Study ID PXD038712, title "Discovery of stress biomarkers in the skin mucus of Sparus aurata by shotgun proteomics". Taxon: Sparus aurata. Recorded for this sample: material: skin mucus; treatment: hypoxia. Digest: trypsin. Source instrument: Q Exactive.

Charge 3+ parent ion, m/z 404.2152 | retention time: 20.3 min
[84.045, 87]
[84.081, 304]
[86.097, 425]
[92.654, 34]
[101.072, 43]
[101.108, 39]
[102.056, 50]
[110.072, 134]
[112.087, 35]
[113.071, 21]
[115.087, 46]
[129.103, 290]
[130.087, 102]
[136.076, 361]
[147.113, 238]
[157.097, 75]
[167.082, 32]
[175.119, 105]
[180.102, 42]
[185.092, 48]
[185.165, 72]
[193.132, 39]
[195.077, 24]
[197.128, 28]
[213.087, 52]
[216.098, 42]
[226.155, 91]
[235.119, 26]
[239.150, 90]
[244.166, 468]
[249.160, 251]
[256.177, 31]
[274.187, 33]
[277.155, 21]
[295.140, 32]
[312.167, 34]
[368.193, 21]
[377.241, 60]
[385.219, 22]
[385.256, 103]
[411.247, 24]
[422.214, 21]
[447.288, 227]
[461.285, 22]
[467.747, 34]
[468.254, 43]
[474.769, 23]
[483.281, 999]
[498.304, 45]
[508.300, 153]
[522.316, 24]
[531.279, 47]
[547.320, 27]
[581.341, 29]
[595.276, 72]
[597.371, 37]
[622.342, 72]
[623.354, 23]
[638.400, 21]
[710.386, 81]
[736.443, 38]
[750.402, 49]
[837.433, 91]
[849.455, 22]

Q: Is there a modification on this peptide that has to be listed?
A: None to report.

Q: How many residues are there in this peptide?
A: 10 residues in total.

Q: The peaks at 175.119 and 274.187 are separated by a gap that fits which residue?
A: The peaks are 99.068 apart, matching valine (V) with residue mass 99.068.

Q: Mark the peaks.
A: 175.119: y1 +R, 274.187: y2 +V, 411.247: y3 +H, 508.300: y4 +P, 622.342: y5 +N, 750.402: y6 +Q, 837.433: y7 +S, 467.747: y8++ +P, 312.167: y8+++, 277.155: b2 +YI, 256.177: y2-H2O, 249.160: a2, 84.045: imm Q-NH3, 86.097: imm L/I, 101.072: imm Q, 110.072: imm H, 112.087: imm R-NH3, 136.076: imm Y

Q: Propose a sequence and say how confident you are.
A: YIPSQNPHVR (confidence 0.99)